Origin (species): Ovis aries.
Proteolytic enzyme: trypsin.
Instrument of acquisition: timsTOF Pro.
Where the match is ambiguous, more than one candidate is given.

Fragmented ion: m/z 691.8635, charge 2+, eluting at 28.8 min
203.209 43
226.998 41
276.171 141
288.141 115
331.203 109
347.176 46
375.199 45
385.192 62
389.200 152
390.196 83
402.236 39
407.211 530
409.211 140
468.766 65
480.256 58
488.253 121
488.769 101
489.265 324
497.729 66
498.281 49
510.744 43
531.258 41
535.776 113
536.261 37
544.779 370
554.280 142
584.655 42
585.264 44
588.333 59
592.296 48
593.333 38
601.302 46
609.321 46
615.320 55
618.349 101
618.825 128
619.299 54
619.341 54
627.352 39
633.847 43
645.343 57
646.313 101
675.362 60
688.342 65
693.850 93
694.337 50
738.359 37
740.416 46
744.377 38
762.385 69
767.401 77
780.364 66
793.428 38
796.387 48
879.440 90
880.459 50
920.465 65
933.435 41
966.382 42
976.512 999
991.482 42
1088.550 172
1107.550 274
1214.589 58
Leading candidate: FKMPSFGVSAPSK (prob. 99%)
Modified residues: none; Chemical formula: C64H99N15O17S; Calculated mass: 1381.7064 Da; Precursor mass error: +4.4 ppm; Intensity explained: 46%; Bond coverage: 7 of 12; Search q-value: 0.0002; Protein match: PDZ domain-containing protein (JEQ12_008109, A0A835ZS56)
Assignments:
331.203	y3
402.236	y4
489.265	y5
588.333	y6
976.512	y10
1107.550	y11
554.280	y11++
276.171	b2
407.211	b3
738.359	b6
627.352	y7-H2O
609.321	y12-H2O++
389.200	b3-H2O
488.253	int PSFGV